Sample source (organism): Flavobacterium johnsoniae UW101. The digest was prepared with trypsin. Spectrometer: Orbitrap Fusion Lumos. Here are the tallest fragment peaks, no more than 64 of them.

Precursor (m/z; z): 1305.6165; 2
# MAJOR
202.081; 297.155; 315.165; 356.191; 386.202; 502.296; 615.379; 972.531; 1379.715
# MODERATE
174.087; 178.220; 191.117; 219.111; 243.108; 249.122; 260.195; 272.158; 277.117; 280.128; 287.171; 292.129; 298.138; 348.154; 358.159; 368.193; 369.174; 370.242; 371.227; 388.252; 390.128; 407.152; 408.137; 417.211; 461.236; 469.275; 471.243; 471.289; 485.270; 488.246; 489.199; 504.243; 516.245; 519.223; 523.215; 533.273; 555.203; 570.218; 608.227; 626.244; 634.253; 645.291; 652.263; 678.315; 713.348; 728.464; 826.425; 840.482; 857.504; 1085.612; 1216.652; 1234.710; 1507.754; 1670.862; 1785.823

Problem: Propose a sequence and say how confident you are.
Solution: NSLAFEYDYQYMIDEIINQIK (confident)

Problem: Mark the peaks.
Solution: 174.087: a2; 191.117: internal AF-CO; 202.081: b2; 219.111: internal AF; 243.108: internal NQ; 249.122: internal FE-CO; 260.195: y2; 272.158: internal SLA; 277.117: internal FE; 287.171: a3; 292.129: internal YQ; 297.155: b3-H2O; 298.138: b3-NH3; 315.165: b3; 348.154: internal AFE; 356.191: internal INQ; 358.159: internal IDE; 368.193: b4-H2O; 369.174: b4-NH3; 370.242: y3-H2O; 371.227: y3-NH3; 386.202: b4; 388.252: y3; 390.128: internal EYD-H2O; 407.152: internal DYQ; 408.137: internal EYD; 461.236: internal LAFE; 469.275: internal IINQ; 471.243: internal IDEI; 485.270: y4-NH3; 489.199: internal MIDE; 502.296: y4; 516.245: b5-NH3; 533.273: b5; 555.203: internal FEYD; 570.218: internal YDYQ; 615.379: y5; 645.291: b6-NH3; 728.464: y6; 840.482: y7-NH3; 857.504: y7; 972.531: y8; 1085.612: y9; 1216.652: y10; 1379.715: y11

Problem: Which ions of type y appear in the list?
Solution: y2, y3, y4, y5, y6, y7, y8, y9, y10 and y11.